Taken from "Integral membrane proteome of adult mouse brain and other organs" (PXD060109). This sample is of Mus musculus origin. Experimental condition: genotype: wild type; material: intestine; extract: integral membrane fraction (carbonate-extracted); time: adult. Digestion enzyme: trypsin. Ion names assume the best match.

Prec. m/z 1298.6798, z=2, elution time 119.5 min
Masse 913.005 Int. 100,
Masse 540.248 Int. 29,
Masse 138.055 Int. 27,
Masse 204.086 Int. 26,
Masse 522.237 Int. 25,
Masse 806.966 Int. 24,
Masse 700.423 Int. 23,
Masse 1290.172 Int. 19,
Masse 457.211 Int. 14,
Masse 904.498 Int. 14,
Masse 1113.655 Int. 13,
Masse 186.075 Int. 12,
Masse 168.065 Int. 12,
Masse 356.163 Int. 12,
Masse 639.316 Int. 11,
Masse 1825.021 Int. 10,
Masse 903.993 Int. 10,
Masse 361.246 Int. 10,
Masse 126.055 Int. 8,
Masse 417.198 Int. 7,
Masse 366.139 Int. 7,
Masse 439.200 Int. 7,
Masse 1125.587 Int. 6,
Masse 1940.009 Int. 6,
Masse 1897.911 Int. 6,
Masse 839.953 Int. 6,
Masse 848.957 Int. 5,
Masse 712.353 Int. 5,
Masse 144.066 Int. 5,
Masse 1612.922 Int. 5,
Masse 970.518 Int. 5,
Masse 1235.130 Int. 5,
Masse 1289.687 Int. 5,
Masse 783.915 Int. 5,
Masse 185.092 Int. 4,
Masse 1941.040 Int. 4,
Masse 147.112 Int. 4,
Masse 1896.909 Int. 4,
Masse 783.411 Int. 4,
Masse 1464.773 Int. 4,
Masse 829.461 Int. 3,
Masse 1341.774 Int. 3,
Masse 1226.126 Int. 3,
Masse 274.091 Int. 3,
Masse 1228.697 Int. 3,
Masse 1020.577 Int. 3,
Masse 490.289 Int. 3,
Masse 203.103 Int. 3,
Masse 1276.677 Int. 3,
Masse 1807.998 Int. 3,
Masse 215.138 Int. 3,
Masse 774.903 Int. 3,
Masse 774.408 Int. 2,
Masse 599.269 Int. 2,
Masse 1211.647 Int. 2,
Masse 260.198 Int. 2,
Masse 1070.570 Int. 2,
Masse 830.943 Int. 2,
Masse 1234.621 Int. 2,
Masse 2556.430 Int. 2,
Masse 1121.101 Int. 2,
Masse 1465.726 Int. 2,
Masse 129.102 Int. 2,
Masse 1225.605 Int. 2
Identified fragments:
mz,ion
129.102,y1-H2O
147.112,y1
185.092,internal TT-H2O
203.103,internal TT
215.138,internal LT
260.198,y2
356.163,b3
361.246,y3
417.198,internal TTVD
439.200,b4-H2O
457.211,b4
490.289,y4
540.248,b5-H2O
639.316,b6-H2O
700.423,y6
806.966,y14²⁺
829.461,y7
903.993,y16-H2O²⁺
904.498,y16-NH3²⁺
913.005,y16²⁺
970.518,y17²⁺
1070.570,y19²⁺
1113.655,y9
1121.101,y20²⁺
1211.647,y10-NH3
1225.605,b22²⁺
1228.697,y10
1289.687,parent-H2O²⁺
1290.172,parent-NH3²⁺
1341.774,y11
1612.922,y14
1807.998,y16-NH3
1825.021,y16
1896.909,b17
1897.911,b17 iso1
1940.009,y17
Candidate sequences:
- C(+39.99)VLTTVDPDTGIIDRKEPLETLK 0.70
- something else 0.30
Precursor neutral mass: 2595.345 Da